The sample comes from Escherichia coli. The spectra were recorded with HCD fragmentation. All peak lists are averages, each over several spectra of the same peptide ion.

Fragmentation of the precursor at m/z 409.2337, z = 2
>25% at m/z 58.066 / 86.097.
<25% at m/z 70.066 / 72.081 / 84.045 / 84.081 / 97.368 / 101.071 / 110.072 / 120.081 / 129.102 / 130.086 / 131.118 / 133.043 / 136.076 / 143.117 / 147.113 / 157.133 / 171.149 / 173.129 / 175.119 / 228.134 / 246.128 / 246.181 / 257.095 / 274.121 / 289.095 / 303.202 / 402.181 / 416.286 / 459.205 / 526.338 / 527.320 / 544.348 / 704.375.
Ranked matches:
#1 LC[+57.0215]QIGVK: 99%
Bond coverage: 6 of 6
Order taken from the database: none
Peak annotations:
86.097,Imm-L/I
147.113,y1
129.102,y1-H2O
72.081,Imm-V
704.375,y6
84.081,Imm-K-NH3
130.086,y1-NH3
101.071,Imm-Q
303.202,y3
416.286,y4
274.121,b2
527.320,y5-NH3
289.095,internal-C[+57.0215]Q
544.348,y5
246.128,a2
402.181,b3
133.043,Imm-C(cam)
84.045,Imm-Q-NH3
459.205,internal-C[+57.0215]QIG
246.181,y2